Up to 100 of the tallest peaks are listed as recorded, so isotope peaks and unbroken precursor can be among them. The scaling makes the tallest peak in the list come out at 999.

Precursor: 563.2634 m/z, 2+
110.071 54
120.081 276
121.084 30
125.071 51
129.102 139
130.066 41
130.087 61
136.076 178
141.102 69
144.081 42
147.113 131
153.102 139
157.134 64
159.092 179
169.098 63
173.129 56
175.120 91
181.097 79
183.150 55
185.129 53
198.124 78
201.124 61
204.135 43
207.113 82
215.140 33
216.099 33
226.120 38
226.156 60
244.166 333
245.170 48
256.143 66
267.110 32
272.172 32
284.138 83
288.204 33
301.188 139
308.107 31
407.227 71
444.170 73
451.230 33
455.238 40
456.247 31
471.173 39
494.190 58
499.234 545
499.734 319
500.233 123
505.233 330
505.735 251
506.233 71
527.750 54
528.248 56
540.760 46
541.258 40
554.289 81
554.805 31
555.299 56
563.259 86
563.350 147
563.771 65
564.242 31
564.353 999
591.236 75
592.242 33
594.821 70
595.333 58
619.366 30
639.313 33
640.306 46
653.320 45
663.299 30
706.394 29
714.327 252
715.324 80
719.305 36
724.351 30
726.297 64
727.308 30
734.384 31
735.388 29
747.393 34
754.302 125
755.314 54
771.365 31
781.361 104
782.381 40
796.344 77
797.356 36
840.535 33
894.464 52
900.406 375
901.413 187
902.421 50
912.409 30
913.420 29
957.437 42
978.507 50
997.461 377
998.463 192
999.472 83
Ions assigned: 147.113 y1 +K, 244.166 y2 +P, 407.227 y3 +Y, 714.327 y5 +C(cam)F, 900.406 y6 +W, 997.461 y7 +P, 499.234 y7++, 226.120 b2 +(cam)-AP, 719.305 b5 +WC(cam)F, 129.102 y1-H2O, 130.087 y1-NH3, 226.156 y2-H2O, 198.124 a2, 563.259 precursor++, 256.143 int PW-CO, 284.138 int PW, 308.107 int C(cam)F, 444.170 int PWC(cam), 471.173 int C(cam)FY, 591.236 int PWC(cam)F, 754.302 int PWC(cam)FY, 120.081 F immonium, 136.076 Y immonium, 159.092 W immonium, 121.084 F immonium isotope, 245.170 y2 isotope, 499.734 y7++ isotope, 500.233 y7++ 2nd isotope, 592.242 int PWC(cam)F isotope, 715.324 y5 isotope, 901.413 y6 isotope, 902.421 y6 2nd isotope, 998.463 y7 isotope, 999.472 y7 2nd isotope
Rank 1: (cam)-APWC(cam)FYPK 0.85
Molecular formula: C55H72N12O12S
Calculated mass: 1124.5113 Da
Mass error: +0.8 ppm
Intensity explained: 50%
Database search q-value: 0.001
Precursor neutral mass: 1124.512 Da
Order not fixed by the main ion series: C4-F5

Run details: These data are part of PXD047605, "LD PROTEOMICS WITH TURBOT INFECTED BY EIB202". Organism(s): Scophthalmus maximus. Sample conditions: material: liver lipid droplets; time: 48 hours post-injection; treatment: PBS injection (control). For digestion, trypsin was used. Peptides were fragmented with HCD and the spectra were recorded on Q Exactive HF.